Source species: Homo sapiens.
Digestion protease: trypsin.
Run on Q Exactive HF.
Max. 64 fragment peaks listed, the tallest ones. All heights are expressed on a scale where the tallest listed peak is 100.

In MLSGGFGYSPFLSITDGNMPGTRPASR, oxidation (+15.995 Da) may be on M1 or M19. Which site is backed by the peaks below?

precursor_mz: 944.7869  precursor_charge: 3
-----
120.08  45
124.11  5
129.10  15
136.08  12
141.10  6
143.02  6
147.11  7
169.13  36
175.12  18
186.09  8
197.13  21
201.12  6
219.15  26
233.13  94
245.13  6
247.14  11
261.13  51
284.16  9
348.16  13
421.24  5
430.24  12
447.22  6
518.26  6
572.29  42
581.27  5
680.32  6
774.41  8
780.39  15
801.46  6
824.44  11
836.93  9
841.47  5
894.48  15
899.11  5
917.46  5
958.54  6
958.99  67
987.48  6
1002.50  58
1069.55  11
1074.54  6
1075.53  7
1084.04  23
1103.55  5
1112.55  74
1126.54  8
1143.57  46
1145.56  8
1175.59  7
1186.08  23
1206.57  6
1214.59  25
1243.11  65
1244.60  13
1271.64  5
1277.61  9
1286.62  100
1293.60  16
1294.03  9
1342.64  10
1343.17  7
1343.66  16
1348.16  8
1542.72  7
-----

Site assignment: M1 (M(+15.99)LSGGFGYSPFLSITDGNMPGTRPASR). The fragment evidence, y(18)^2 at 958.99, y(21)^2 at 1112.55 and y(25)^2 at 1286.62, agrees with M1 but not with M19.

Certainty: very high
Fragment assignments: 120.08 imm. F, 136.08 imm. Y, 175.12 y(1), 197.13 b(2)-64, 201.12 int. LS, 233.13 a(2), 245.13 y(2)-17, 261.13 b(2), 284.16 b(3)-64, 348.16 b(3), 421.24 y(8)^2, 430.24 y(4), 572.29 y(11)^2, 680.32 y(13)^2, 780.39 y(15)^2, 824.44 y(8)-17, 836.93 y(16)^2, 841.47 y(8), 958.99 y(18)^2, 1002.50 y(19)^2, 1075.53 y(20)-17^2, 1084.04 y(20)^2, 1103.55 y(21)-18^2, 1112.55 y(21)^2, 1126.54 y(11)-17, 1143.57 y(11), 1186.08 y(22)^2, 1214.59 y(23)^2, 1243.11 y(24)^2, 1286.62 y(25)^2, 1343.17 y(26)^2, 1542.72 y(15)-17